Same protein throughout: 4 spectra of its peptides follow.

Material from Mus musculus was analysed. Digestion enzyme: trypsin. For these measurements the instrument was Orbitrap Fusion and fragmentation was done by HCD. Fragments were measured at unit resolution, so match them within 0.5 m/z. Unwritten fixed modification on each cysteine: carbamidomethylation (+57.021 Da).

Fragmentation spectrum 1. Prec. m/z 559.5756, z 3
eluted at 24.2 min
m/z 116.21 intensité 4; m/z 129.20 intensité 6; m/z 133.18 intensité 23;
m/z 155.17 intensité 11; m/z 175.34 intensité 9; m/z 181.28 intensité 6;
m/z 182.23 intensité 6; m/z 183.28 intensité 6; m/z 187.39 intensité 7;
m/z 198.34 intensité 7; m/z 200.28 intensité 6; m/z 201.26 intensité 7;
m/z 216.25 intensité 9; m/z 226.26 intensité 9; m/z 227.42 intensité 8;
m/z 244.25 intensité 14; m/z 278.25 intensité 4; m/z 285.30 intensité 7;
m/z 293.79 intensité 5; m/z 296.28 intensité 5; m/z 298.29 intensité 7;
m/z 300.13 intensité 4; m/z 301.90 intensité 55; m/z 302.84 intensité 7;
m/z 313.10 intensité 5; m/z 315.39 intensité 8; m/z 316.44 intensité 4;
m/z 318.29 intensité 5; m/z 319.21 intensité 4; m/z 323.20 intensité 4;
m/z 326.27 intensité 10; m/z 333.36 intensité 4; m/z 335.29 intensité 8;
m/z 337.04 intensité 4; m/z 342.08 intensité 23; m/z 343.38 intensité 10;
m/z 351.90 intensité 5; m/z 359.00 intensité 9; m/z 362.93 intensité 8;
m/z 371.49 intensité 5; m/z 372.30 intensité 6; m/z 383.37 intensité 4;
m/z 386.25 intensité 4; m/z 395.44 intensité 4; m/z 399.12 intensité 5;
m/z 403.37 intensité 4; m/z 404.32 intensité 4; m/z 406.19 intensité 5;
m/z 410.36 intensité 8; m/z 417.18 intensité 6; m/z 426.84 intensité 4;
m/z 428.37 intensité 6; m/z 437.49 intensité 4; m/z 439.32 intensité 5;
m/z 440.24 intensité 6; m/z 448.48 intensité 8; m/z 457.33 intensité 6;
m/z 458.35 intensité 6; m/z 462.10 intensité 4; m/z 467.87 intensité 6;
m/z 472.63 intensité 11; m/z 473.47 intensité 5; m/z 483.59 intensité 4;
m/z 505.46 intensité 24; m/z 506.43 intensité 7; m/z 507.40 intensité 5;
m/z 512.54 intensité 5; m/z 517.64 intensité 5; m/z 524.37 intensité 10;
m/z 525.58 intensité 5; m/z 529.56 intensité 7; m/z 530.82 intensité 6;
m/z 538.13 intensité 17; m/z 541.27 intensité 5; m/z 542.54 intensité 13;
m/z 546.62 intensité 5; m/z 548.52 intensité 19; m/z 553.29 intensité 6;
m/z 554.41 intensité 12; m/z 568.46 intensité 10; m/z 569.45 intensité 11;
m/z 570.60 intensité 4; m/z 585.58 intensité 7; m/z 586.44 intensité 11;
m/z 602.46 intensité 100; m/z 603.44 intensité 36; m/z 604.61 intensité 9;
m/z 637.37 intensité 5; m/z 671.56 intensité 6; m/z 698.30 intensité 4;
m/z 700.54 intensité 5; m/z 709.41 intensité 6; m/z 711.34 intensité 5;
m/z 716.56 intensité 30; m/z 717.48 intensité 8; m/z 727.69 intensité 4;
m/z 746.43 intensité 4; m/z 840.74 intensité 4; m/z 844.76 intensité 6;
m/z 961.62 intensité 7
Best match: QDVNECSQNPGLCR (prob. 99%)
Assigned peaks:
m/z 175.34: y1
m/z 216.25: a2
m/z 226.26: b2-18
m/z 244.25: b2
m/z 301.90: y5^2
m/z 315.39: a3
m/z 326.27: b3-17
m/z 335.29: y2
m/z 343.38: b3
m/z 359.00: y6^2
m/z 448.48: y3
m/z 472.63: b8-18^2
m/z 505.46: y4
m/z 506.43: y4 13C
m/z 568.46: b5-18
m/z 569.45: b5-17
m/z 570.60: b5-17 13C
m/z 586.44: b5
m/z 602.46: y5
m/z 603.44: y5 13C
m/z 716.56: y6
m/z 746.43: b6
m/z 961.62: b8

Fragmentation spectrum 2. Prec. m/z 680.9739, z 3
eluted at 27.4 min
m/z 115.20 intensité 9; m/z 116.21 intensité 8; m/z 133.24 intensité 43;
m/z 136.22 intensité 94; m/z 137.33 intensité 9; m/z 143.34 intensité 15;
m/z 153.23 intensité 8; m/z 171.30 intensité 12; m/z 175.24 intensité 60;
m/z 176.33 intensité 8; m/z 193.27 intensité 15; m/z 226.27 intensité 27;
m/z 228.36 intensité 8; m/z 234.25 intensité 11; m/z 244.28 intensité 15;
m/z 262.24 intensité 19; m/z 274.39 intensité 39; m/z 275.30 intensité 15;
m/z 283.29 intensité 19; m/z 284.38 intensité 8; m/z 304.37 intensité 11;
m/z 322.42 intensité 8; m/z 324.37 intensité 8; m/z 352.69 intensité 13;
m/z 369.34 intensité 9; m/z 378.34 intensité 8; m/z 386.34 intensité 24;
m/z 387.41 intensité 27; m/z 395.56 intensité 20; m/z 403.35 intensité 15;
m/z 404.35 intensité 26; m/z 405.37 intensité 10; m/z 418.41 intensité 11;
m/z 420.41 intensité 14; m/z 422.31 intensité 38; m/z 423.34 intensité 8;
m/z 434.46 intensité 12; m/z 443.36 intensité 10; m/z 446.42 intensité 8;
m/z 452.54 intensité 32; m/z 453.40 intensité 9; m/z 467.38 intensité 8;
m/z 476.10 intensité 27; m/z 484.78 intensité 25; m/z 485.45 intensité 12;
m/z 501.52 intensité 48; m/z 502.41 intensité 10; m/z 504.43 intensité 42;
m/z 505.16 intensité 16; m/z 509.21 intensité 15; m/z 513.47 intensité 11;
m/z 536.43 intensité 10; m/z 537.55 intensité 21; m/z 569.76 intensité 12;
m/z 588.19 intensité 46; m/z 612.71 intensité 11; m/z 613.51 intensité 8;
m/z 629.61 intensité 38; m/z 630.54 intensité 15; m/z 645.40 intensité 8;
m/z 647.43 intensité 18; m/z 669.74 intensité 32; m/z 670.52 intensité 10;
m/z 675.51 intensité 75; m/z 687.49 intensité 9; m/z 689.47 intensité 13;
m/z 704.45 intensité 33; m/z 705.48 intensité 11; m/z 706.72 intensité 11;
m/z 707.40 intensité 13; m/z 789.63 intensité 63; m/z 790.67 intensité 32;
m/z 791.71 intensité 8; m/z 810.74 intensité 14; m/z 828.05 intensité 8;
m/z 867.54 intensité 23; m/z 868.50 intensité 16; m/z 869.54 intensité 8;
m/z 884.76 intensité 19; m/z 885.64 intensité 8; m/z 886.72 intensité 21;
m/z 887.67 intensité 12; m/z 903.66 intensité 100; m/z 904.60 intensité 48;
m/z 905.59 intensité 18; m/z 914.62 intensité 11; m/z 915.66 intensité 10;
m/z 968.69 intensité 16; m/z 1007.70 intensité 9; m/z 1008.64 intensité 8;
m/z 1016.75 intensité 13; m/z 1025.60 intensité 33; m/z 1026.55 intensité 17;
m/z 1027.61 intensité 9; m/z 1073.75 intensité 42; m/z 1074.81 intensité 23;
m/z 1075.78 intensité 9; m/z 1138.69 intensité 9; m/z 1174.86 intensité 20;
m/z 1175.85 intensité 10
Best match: CTCPQGYTGLNCQNLVR (prob. 99%)
Assigned peaks:
m/z 133.24: a1
m/z 136.22: immonium Y
m/z 175.24: y1
m/z 234.25: a2
m/z 244.28: b2-18
m/z 262.24: b2
m/z 274.39: y2
m/z 387.41: y3
m/z 395.56: y6^2
m/z 422.31: b3
m/z 423.34: b3 13C
m/z 452.54: y7^2
m/z 484.78: b8^2
m/z 501.52: y4
m/z 502.41: y4 13C
m/z 504.43: b9-18^2
m/z 509.21: y8^2
m/z 513.47: b9^2
m/z 537.55: y9^2
m/z 588.19: y10^2
m/z 629.61: y5
m/z 630.54: y5 13C
m/z 647.43: b5
m/z 669.74: y11^2
m/z 704.45: b6
m/z 705.48: b6 13C
m/z 789.63: y6
m/z 790.67: y6 13C
m/z 810.74: y14^2
m/z 828.05: b14^2
m/z 867.54: b7
m/z 868.50: b7 13C
m/z 884.76: b15^2
m/z 903.66: y7
m/z 904.60: y7 13C
m/z 1016.75: y8
m/z 1025.60: b9
m/z 1026.55: b9 13C
m/z 1073.75: y9
m/z 1074.81: y9 13C
m/z 1138.69: b10
m/z 1174.86: y10
m/z 1175.85: y10 13C

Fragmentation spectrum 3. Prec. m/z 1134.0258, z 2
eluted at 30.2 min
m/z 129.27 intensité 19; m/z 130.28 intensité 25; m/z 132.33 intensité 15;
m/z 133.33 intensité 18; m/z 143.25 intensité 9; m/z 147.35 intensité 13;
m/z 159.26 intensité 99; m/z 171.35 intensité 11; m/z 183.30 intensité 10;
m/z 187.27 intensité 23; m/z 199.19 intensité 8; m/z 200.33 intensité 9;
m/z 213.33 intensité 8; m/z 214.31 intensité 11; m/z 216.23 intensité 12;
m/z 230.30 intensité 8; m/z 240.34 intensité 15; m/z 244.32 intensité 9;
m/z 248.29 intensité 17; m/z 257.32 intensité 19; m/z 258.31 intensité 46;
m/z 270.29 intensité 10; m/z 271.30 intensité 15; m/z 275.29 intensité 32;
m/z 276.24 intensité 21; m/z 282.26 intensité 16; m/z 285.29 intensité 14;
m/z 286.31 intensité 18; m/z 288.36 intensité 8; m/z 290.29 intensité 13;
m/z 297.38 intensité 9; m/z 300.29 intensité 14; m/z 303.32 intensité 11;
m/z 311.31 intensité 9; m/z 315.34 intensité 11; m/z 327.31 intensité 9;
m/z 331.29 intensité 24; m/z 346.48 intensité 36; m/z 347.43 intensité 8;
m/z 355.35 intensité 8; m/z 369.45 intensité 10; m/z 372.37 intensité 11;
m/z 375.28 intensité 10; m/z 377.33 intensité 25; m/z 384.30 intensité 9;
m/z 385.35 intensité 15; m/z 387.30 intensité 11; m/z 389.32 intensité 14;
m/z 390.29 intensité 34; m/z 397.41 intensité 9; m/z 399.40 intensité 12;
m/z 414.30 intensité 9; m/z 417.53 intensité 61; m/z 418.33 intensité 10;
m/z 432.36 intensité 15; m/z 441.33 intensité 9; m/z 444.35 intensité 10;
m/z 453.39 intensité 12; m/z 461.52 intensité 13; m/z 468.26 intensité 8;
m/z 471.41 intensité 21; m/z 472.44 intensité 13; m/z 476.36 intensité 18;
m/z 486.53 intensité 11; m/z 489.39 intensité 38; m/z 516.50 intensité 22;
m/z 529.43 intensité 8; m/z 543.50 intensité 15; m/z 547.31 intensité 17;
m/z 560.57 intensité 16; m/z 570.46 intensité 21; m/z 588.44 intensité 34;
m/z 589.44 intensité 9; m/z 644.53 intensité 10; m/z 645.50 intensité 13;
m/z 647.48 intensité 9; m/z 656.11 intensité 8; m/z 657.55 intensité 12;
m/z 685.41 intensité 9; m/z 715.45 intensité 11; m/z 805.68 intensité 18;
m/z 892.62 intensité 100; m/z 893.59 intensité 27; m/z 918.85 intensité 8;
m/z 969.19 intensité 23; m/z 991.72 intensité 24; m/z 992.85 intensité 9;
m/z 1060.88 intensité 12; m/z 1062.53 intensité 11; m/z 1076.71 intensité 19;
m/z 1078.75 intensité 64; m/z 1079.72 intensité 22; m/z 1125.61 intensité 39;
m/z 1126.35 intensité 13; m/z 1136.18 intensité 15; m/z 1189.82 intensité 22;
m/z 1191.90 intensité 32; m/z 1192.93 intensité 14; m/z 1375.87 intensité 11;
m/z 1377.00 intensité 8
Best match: SGWTGVNCDVLSVSCEVAAQK (prob. 99%)
Assigned peaks:
m/z 129.27: y1-18
m/z 130.28: y1-17
m/z 147.35: y1
m/z 159.26: immonium W
m/z 257.32: y2-18
m/z 258.31: y2-17
m/z 275.29: y2
m/z 303.32: a3
m/z 331.29: b3
m/z 346.48: y3
m/z 399.40: y4-18
m/z 414.30: b4-18
m/z 417.53: y4
m/z 418.33: y4 13C
m/z 432.36: b4
m/z 471.41: b5-18
m/z 489.39: b5
m/z 516.50: y5
m/z 560.57: a6
m/z 570.46: b6-18
m/z 588.44: b6
m/z 589.44: b6 13C
m/z 645.50: y6
m/z 685.41: b7-17
m/z 805.68: y7
m/z 892.62: y8
m/z 893.59: y8 13C
m/z 918.85: y17^2
m/z 969.19: y18^2
m/z 991.72: y9
m/z 992.85: y9 13C
m/z 1076.71: b10
m/z 1078.75: y10
m/z 1079.72: y10 13C
m/z 1189.82: b11
m/z 1191.90: y11
m/z 1192.93: y11 13C
m/z 1375.87: b13
m/z 1377.00: b13 13C

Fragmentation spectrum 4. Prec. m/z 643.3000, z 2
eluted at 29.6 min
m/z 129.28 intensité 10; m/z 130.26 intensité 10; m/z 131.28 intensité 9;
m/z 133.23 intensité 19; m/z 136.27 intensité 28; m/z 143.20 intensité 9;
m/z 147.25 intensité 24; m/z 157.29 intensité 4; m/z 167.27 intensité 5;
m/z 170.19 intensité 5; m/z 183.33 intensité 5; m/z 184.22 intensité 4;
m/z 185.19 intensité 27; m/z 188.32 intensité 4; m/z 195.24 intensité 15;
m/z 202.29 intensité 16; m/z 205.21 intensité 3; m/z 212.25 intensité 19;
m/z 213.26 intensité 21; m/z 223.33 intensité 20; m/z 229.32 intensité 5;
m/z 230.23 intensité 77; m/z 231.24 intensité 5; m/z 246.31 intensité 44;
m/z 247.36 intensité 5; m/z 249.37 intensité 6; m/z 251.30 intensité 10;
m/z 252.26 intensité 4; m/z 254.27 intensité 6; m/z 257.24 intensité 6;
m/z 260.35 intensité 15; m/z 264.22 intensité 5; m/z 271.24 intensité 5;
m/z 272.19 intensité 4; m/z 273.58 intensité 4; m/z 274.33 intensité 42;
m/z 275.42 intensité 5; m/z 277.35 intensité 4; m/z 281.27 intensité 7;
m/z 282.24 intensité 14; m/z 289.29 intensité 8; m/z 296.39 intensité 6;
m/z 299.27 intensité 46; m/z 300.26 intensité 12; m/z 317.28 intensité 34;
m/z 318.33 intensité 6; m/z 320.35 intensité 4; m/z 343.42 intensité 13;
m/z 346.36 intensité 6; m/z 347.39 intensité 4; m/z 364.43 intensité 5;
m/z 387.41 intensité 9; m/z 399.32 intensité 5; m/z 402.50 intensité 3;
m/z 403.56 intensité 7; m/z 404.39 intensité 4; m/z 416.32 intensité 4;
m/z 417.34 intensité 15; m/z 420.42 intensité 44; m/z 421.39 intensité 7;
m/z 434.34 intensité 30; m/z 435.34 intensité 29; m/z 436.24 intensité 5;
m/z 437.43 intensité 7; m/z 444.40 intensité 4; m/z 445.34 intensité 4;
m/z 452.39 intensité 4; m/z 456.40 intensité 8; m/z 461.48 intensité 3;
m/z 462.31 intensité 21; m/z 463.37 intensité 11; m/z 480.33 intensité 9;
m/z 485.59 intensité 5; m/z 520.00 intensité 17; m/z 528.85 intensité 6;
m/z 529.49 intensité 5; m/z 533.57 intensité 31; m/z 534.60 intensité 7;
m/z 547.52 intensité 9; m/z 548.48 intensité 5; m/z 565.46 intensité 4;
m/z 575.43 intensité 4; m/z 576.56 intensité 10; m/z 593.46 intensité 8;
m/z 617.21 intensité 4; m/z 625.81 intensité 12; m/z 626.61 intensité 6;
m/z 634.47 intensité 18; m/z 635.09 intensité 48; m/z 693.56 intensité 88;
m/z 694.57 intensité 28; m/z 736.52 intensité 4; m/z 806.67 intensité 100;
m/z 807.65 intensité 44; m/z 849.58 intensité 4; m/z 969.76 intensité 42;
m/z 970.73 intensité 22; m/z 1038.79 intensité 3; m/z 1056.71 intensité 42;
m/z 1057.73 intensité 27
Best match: DNSYLCLCLK (prob. 99%)
Assigned peaks:
m/z 129.28: y1-18
m/z 136.27: immonium Y
m/z 147.25: y1
m/z 202.29: a2
m/z 212.25: b2-18
m/z 213.26: b2-17
m/z 230.23: b2
m/z 260.35: y2
m/z 289.29: a3
m/z 299.27: b3-18
m/z 317.28: b3
m/z 420.42: y3
m/z 421.39: y3 13C
m/z 452.39: a4
m/z 462.31: b4-18
m/z 480.33: b4
m/z 533.57: y4
m/z 534.60: y4 13C
m/z 565.46: a5
m/z 575.43: b5-18
m/z 593.46: b5
m/z 634.47: precursor-18^2
m/z 693.56: y5
m/z 694.57: y5 13C
m/z 736.52: b6-17
m/z 806.67: y6
m/z 807.65: y6 13C
m/z 849.58: b7-17
m/z 969.76: y7
m/z 970.73: y7 13C
m/z 1056.71: y8
m/z 1057.73: y8 13C

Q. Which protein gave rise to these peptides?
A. Neurogenic locus notch homolog protein 1 (Notch1, Q01705).